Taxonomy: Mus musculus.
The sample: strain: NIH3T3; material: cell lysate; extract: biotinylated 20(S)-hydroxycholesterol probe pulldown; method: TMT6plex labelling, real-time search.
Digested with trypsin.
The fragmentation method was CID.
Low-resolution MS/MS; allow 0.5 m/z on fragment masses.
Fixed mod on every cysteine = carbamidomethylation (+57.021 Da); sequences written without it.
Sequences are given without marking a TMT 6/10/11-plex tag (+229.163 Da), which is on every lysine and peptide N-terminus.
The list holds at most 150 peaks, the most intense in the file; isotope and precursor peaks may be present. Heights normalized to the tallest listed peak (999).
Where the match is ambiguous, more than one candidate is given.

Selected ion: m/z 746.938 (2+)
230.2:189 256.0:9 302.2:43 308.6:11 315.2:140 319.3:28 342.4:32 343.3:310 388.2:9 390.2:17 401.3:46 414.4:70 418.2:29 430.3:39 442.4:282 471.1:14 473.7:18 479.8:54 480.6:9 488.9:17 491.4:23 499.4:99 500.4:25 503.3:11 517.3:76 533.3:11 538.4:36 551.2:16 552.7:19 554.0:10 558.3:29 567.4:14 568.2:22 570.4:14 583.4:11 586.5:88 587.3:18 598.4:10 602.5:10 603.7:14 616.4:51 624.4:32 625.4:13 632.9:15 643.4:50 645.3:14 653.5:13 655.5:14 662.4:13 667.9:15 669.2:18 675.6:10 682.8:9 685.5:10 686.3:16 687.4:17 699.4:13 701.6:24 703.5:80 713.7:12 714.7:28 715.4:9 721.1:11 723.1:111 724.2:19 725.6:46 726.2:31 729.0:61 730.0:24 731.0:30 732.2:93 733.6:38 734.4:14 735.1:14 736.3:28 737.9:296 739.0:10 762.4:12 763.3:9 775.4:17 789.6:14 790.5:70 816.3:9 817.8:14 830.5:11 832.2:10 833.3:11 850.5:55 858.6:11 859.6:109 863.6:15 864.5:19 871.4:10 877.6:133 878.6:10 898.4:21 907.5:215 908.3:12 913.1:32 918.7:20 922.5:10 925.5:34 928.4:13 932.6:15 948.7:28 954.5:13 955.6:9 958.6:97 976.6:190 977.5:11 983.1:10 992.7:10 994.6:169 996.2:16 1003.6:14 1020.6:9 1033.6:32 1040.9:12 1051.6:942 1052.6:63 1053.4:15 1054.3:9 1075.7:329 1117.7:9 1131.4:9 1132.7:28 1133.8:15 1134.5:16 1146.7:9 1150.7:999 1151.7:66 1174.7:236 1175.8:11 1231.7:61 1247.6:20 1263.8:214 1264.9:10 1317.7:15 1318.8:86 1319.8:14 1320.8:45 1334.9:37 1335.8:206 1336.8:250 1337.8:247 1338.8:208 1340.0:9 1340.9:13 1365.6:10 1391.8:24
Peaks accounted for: 319.3 -> y3 +GSR | 418.2 -> y4 +V | 616.4 -> y6 +VV | 703.5 -> y7 +S | 850.5 -> y8 +F | 907.5 -> y9 +G | 994.6 -> y10 +S | 1051.6 -> y11 +G | 1150.7 -> y12 +V | 343.3 -> b1 +L | 442.4 -> b2 +V | 499.4 -> b3 +G | 586.5 -> b4 +S | 643.4 -> b5 +G | 790.5 -> b6 +F | 877.6 -> b7 +S | 976.6 -> b8 +V | 1075.7 -> b9 +V | 1174.7 -> b10 +V | 1231.7 -> b11 +G | 1318.8 -> b12 +S | 302.2 -> y3-NH3 | 401.3 -> y4-NH3 | 1033.6 -> y11-H2O | 1132.7 -> y12-H2O | 859.6 -> b7-H2O | 958.6 -> b8-H2O | 315.2 -> a1 | 414.4 -> a2 | 948.7 -> a8 | 737.9 -> prec-H2O^2 | 587.3 -> b4 isotope | 878.6 -> b7 isotope | 1052.6 -> y11 isotope | 1133.8 -> y12-H2O isotope | 1151.7 -> y12 isotope | 1175.8 -> b10 isotope | 1319.8 -> b12 isotope
Top candidate: LVGSGFSVVVGSR - 0.99
Modifications: only the fixed ones
Elemental formula: C64[13C]4H114N17[15N]O19
Share of listed intensity explained: 62%
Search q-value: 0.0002
Stretches of unproven order: none